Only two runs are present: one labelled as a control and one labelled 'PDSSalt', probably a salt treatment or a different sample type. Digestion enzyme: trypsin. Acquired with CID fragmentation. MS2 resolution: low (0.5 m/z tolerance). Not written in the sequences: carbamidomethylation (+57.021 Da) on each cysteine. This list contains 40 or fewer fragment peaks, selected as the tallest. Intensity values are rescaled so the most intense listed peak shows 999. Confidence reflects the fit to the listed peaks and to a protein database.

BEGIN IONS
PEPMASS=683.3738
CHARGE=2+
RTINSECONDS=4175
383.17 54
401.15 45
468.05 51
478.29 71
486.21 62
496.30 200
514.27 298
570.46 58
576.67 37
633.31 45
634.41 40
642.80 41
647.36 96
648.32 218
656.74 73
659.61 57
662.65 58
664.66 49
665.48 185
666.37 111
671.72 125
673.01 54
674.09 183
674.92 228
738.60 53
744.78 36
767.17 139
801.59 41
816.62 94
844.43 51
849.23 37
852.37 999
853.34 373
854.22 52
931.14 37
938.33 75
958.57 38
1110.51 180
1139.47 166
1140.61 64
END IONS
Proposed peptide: LLSSIPEFAGFGK
Conf.: fairly confident
Could also be: -
Chemical formula: C65H100N14O18; Calculated mass: 1364.7340 Da; Intensity explained: 52%; Bonds covered: 4 of 12; Neutral mass: 1364.733 Da
Assigned peaks: b4-H2O (383.17) | b4 (401.15) | a5 (486.21) | b5-H2O (496.30) | b5 (514.27) | y11^2 (570.46) | precursor-H2O^2 (674.09) | y8 (852.37) | y8 isotope (853.34) | b9 (958.57) | y11 (1139.47) | y11 isotope (1140.61)